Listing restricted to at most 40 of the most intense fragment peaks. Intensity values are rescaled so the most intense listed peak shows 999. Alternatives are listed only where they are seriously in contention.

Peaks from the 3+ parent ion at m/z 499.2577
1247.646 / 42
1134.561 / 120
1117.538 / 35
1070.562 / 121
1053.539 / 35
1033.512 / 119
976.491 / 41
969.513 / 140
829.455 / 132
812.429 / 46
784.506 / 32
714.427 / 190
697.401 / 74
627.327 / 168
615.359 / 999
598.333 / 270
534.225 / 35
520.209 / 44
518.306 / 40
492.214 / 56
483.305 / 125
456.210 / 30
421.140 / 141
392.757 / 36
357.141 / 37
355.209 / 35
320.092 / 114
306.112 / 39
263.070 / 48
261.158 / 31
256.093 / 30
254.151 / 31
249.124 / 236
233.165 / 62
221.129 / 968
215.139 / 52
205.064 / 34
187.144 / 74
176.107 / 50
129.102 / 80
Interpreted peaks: 261.158 y2 +KN, 518.306 y4 +TR, 615.359 y5 +P, 714.427 y6 +V, 829.455 y7 +D, 976.491 y8 +M[Oxidation], 1033.512 y9 +G, 1134.561 y10 +T, 1247.646 y11 +I, 249.124 b2 +TF, 598.333 y5-NH3, 697.401 y6-NH3, 812.429 y7-NH3, 969.513 y9-CH4SO, 1070.562 y10-CH4SO, 1117.538 y10-NH3, 221.129 a2, 187.144 int. IT-CO, 205.064 int. GM[Oxidation], 215.139 int. IT, 263.070 int. M[Oxidation]D, 306.112 int. TGM[Oxidation], 320.092 int. GM[Oxidation]D, 355.209 int. PTR, 421.140 int. TGM[Oxidation]D, 483.305 int. PTRK
Assignment: TFITGM[Oxidation]DVPTRKN
Posterior probability: 99%
PTMs: oxidation on M6; Intensity explained: 85%; Bonds covered: 9 of 12; From protein: NADH dehydrogenase [ubiquinone] iron-sulfur protein 3, mitochondrial (nuo-2, Q86NC2); Residues: 109-121; Organism: Caenorhabditis elegans; Cleavage: one end was not made by the enzyme

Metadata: Biological source: Caenorhabditis elegans. Peptides were produced with chymotrypsin as the protease.